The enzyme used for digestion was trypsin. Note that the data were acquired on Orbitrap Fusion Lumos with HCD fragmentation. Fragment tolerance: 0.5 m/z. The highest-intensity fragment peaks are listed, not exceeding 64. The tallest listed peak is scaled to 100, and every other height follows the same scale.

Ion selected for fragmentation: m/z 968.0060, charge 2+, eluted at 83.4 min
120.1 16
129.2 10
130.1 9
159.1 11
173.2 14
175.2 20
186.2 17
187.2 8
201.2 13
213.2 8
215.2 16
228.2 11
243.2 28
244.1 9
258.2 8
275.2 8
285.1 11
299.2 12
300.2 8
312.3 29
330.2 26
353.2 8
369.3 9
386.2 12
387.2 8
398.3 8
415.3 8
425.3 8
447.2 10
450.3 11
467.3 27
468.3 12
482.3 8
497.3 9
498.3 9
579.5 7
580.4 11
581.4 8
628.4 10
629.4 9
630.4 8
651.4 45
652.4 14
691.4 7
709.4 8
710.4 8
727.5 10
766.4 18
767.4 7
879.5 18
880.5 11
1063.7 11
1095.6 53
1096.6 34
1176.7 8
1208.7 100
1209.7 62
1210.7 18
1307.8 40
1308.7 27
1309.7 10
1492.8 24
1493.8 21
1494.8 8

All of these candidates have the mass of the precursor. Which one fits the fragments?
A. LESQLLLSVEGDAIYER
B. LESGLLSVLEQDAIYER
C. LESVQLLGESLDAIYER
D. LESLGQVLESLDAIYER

Choice D, LESLGQVLESLDAIYER.

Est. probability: 99%
Peak assignments:
- y1, 175.2
- a2, 215.2
- b2, 243.2
- b3-H2O, 312.3
- b3, 330.2
- a4, 415.3
- b4-H2O, 425.3
- y3-NH3, 450.3
- y3, 467.3
- b5-H2O, 482.3
- y4, 580.4
- b6, 628.4
- y5, 651.4
- y5 13C, 652.4
- b7-H2O, 709.4
- b7, 727.5
- y6, 766.4
- y6 13C, 767.4
- y7, 879.5
- y7 13C, 880.5
- y9, 1095.6
- y9 13C, 1096.6
- y10, 1208.7
- y10 13C, 1209.7
- y11, 1307.8
- y11 13C, 1308.7
- y13, 1492.8
- y13 13C, 1493.8